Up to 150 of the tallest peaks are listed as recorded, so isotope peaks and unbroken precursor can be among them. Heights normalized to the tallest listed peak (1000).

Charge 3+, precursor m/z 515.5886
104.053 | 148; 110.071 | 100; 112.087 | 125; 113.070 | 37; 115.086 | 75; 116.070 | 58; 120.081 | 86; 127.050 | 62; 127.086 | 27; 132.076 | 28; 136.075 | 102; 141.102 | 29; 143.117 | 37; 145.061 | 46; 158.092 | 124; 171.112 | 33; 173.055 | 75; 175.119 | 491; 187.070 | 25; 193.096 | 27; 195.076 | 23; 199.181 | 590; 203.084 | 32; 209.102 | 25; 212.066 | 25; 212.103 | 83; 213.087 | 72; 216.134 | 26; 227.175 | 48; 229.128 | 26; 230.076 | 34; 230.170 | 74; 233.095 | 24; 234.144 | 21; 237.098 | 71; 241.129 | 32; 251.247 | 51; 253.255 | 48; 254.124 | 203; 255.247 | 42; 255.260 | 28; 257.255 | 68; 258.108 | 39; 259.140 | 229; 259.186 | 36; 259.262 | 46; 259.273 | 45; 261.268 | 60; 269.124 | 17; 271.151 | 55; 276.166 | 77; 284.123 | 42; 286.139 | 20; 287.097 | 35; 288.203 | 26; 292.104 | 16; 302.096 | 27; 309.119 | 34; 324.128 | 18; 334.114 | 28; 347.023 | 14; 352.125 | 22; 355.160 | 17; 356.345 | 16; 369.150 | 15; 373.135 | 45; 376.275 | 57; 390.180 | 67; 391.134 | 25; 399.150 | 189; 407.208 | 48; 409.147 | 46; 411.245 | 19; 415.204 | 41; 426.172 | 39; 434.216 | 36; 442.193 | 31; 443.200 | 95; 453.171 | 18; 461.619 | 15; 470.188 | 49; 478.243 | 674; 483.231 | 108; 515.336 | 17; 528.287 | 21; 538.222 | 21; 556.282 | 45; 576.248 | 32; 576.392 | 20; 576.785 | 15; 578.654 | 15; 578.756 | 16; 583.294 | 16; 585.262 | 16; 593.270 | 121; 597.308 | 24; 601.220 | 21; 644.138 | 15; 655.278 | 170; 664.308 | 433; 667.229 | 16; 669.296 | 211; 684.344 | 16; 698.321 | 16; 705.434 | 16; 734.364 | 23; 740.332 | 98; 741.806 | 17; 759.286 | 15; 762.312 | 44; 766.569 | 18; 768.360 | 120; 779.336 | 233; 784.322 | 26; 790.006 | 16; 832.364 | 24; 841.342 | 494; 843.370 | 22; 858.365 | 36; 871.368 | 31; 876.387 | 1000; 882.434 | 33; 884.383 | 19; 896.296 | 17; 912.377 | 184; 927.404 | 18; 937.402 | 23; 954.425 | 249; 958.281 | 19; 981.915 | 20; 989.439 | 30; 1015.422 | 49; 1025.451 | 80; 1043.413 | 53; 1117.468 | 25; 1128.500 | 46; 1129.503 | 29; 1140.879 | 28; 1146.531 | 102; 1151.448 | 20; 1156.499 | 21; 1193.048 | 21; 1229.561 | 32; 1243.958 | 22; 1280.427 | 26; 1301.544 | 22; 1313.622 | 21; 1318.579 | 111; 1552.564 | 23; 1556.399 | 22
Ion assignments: 175.12 y_1 +R, 276.17 y_2 +T, 407.21 y_3 +M, 478.24 y_4 +A, 593.27 y_5 +D, 664.31 y_6 +A, 779.34 y_7 +D, 876.39 y_8 +P, 1146.53 y_10 +NR, 1318.58 y_12 +GD, 227.18 b_2 +LL, 158.09 y_1-NH3, 259.14 y_2-NH3, 390.18 y_3-NH3, 576.25 y_5-NH3, 762.31 y_7-NH3, 1301.54 y_12-NH3, 199.18 a_2, 143.12 internal-LG-CO, 145.06 internal-GD-CO, 171.11 internal-LG, 173.06 internal-GD, 187.07 internal-DA, 203.08 internal-AM, 213.09 internal-PD, 230.08 internal-DN, 233.10 internal-MT, 258.11 internal-ADA, 271.15 internal-NR, 284.12 internal-PDA, 286.14 internal-LGD, 287.10 internal-GDN, 302.10 internal-DAD, 373.14 internal-DADA, 399.15 internal-PDAD, 443.20 internal-GDNR, 470.19 internal-PDADA, 483.23 internal-DNRP, 104.05 imm. M, 112.09 imm. R-NH3
Candidate: LLGDNRPDADAMTR, probability 99%
Modified residues: none
Molecular formula: C62H105N21O23S
Precursor error: +1.7 ppm
Explained intensity: 54%
Cleavages seen: 10 of 13
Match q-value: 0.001
Measured neutral mass: 1543.744 Da

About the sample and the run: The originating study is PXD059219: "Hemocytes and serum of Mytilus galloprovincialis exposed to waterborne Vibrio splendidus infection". Derived from Mytilus galloprovincialis. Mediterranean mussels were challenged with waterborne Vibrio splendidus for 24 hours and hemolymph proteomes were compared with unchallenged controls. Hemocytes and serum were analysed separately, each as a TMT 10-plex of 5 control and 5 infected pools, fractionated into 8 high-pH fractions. Recorded for this sample: run type: fraction series; material: hemocytes; tmt mix: 5 control and 5 Vibrio splendidus infected pools; fraction: high pH fraction 2. The protease used was trypsin. These spectra were measured on LTQ Orbitrap Elite.